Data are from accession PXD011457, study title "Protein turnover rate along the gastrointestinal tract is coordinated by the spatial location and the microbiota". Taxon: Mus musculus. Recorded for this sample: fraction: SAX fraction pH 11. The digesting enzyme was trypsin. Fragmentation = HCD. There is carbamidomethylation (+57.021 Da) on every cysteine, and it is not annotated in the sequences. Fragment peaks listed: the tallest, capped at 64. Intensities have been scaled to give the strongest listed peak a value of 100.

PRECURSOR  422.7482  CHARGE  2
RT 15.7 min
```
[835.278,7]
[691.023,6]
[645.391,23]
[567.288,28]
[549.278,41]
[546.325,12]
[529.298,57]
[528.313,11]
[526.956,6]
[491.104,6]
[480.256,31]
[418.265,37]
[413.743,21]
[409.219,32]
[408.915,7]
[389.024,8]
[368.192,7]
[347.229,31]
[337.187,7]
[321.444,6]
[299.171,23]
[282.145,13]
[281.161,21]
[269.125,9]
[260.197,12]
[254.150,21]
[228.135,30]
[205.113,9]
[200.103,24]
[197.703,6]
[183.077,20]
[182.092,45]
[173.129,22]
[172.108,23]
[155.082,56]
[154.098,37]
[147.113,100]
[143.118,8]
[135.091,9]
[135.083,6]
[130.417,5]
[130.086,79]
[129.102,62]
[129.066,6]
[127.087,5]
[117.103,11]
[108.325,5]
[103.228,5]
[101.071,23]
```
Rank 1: QAVQASIK (confidence 0.99)
Molecular formula: C36H65N11O12 | Theoretical neutral mass: 843.4814 Da | Precursor mass error: +0.5 ppm | Cleavages seen: 6 of 7 | Order taken from the database: Q1-A2
Peak identities: a1 (101.07); y1-H2O (129.10); y1-NH3 (130.09); y1 (147.11); a2 (172.11); b2-H2O (182.09); b2-NH3 (183.08); b2 (200.10); int VQ (228.14); y2 (260.20); b3-H2O (281.16); b3-NH3 (282.15); b3 (299.17); y3 (347.23); b4-H2O (409.22); precursor-H2O 2+ (413.74); y4 (418.27); b5-H2O (480.26); y5-H2O (528.31); y5-NH3 (529.30); y5 (546.33); b6-H2O (567.29); y6 (645.39)